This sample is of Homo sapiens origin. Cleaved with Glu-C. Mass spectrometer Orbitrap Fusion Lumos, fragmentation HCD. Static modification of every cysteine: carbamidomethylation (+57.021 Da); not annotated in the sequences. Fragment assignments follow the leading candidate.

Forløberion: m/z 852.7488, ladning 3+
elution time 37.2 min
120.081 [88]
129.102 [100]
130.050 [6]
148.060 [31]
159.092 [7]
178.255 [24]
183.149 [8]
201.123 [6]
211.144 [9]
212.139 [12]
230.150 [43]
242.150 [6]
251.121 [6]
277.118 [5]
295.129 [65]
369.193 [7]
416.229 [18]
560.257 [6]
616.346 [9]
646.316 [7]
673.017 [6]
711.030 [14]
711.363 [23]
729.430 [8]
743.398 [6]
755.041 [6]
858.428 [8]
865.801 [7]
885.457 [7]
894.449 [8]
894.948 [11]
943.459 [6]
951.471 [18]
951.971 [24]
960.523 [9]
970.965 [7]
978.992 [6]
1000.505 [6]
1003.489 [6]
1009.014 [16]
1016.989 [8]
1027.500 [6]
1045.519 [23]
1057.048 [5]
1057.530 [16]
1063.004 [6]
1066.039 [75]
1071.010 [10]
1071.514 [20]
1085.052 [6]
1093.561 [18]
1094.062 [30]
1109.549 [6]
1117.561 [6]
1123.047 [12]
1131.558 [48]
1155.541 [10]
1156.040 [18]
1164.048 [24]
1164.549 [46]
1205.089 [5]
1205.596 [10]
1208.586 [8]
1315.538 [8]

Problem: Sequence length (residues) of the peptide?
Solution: 21 residues long.

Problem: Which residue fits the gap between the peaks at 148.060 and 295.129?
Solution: The spacing comes out at 147.069. That corresponds to phenylalanine (F), residue mass 147.068.

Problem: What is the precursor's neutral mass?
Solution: 2555.225 Da, i.e. (m/z − 1.00728) × 3.

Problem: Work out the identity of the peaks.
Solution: 148.060 -> y1 | 295.129 -> y2 | 1315.538 -> y11 | 1027.500 -> y17^2 | 1071.010 -> y18^2 | 1164.048 -> y19^2 | 230.150 -> b2 | 416.229 -> b3 | 616.346 -> b5 | 729.430 -> b6 | 1009.014 -> b17^2 | 1066.039 -> b18^2 | 1131.558 -> b19^2 | 1205.089 -> b20^2 | 130.050 -> y1-H2O | 277.118 -> y2-H2O | 1155.541 -> y19-NH3^2 | 212.139 -> b2-H2O | 1000.505 -> b17-NH3^2 | 1057.530 -> b18-NH3^2 | 1123.047 -> b19-NH3^2 | 201.123 -> internal-SL | 242.150 -> internal-LQ | 120.081 -> Imm-F | 159.092 -> Imm-W | 1071.514 -> y18^2 isotope | 1156.040 -> y19-NH3^2 isotope | 1164.549 -> y19^2 isotope | 1205.596 -> b20^2 isotope

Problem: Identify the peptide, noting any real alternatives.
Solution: TKWSLLQQQKTARSNMDNMFE
How sure: 99%

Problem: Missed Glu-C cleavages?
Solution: None.